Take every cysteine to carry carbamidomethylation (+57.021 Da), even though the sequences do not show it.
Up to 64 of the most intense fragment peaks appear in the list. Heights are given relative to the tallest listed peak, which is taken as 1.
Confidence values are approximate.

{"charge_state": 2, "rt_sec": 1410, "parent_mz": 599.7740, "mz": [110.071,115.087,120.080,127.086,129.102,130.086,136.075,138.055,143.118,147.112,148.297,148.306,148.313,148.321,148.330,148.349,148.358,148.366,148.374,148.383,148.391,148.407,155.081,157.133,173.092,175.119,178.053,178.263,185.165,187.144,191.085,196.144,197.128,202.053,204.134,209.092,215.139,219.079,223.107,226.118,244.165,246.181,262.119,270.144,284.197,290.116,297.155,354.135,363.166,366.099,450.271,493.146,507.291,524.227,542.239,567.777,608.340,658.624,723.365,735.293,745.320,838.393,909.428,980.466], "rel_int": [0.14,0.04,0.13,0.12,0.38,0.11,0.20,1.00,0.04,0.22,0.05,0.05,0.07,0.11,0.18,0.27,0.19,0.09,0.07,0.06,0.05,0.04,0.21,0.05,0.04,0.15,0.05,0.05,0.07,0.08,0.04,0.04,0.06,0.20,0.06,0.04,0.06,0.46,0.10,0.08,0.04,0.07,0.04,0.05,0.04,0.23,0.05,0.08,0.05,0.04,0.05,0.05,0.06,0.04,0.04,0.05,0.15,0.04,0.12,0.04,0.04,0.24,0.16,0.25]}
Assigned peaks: 147.112 y1 +K, 246.181 y2 +V, 450.271 y4 +GF, 507.291 y5 +G, 608.340 y6 +T, 723.365 y7 +D, 838.393 y8 +N(+0.98), 909.428 y9 +A, 980.466 y10 +A, 219.079 b2 +AM(+15.99), 290.116 b3 +A, 129.102 y1-H2O, 130.086 y1-NH3, 155.081 b2-CH4SO, 226.118 b3-CH4SO, 297.155 b4-CH4SO, 191.085 a2, 262.119 a3, 567.777 p-CH4SO^2, 363.166 internal TGGF, 120.080 F immonium
Ranked matches: {"AM(+15.99)AAN(+0.98)DTGGFVK": "99%"}
PTMs: oxidation on M2 and deamidation on N5 | Calculated monoisotopic mass: 1197.5336 Da | Precursor mass error: -0.1 ppm | Share of listed intensity explained: 42% | Backbone bonds with an ion: 9 of 11 | Neutral mass: 1197.533 Da

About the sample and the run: For digestion, trypsin was used. Peptides were fragmented with HCD and the spectra were recorded on Orbitrap Fusion Lumos.